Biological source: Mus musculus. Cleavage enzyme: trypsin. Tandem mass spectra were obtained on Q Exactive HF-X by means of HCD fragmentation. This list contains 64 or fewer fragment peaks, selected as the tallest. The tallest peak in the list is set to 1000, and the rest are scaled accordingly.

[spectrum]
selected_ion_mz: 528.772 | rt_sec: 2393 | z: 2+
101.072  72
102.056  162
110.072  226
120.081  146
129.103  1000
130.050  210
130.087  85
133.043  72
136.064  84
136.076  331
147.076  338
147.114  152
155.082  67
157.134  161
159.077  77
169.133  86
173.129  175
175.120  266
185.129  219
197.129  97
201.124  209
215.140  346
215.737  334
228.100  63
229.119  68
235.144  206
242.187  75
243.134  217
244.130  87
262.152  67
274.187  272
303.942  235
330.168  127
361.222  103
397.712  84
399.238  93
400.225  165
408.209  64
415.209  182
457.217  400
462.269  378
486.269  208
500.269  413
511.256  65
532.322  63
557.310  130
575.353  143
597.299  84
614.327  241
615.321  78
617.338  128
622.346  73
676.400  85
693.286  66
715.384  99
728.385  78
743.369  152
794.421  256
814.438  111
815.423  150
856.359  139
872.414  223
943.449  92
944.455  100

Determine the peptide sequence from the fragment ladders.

The precursor ion at m/z 528.772 carries charge 2+, so its neutral mass is 1055.529 Da.

Beginning at water plus a proton (19.018), read the y ions from the C-terminus:
y1 175.120: +156.102 = R
y2 274.187: +99.067 = V
y? 557.310: +283.123 = possibly P + W
y? 614.327: +57.017 = G
y? 743.369: +129.042 = E
y? 872.414: +129.045 = E
y? 943.449: +71.035 = A
Whole peptide (MH+) minus the last y ion: 113.09 = L/I

Together the steps give LAEEG[gap 283.123]VR, with each open stretch written as its mass. L = Leu or Ile.

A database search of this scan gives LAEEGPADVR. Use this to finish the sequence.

Gap 283.123 -> PAD (283.117)
Calculated mass 1055.525 Da; observed 1055.529 Da.

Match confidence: 98%
Labelled peaks: 274.187 (y2); 175.120 (y1); 614.327 (y6); 872.414 (y8); 185.129 (b2); 102.056 (imm E); 157.134 (a2); 743.369 (y7); 557.310 (y5); 944.455 (y9 iso1); 943.449 (y9)